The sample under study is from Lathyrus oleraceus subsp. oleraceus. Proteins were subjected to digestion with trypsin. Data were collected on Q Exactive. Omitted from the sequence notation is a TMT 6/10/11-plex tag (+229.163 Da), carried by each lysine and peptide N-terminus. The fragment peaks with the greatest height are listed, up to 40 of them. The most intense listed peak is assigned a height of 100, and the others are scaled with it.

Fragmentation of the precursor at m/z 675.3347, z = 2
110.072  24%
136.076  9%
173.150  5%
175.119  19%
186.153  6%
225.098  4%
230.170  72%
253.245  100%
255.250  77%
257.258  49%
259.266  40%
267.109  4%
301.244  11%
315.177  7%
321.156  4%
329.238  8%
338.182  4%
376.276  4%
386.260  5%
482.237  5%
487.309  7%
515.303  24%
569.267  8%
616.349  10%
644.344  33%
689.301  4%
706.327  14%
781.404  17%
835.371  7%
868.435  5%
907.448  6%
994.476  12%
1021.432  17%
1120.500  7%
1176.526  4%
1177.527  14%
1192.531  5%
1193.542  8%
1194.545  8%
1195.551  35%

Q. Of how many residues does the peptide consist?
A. 10 residues long.

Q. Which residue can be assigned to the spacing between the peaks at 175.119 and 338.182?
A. Gap 163.063: tyrosine (Y), residue mass 163.063.

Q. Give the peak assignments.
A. 230.170 = cleaved tag, 644.344 = b4+, 110.072 = Imm-H, 515.303 = b3+, 175.119 = y1+, 781.404 = b5+, 1021.432 = y9+, 706.327 = y6+, 994.476 = b8-H2O+, 301.244 = a1+, 616.349 = a4+, 136.076 = Imm-Y, 569.267 = y5+, 329.238 = b1+, 487.309 = a3+, 835.371 = y7+, 907.448 = b7-H2O+, 482.237 = y4+, 386.260 = b2+, 868.435 = b6+, 321.156 = y2-NH3+, 338.182 = y2+, 689.301 = y6-NH3+

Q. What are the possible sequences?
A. VGEEHSGSYR [0.99]

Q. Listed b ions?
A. b1, b2, b3, b4, b5 and b6.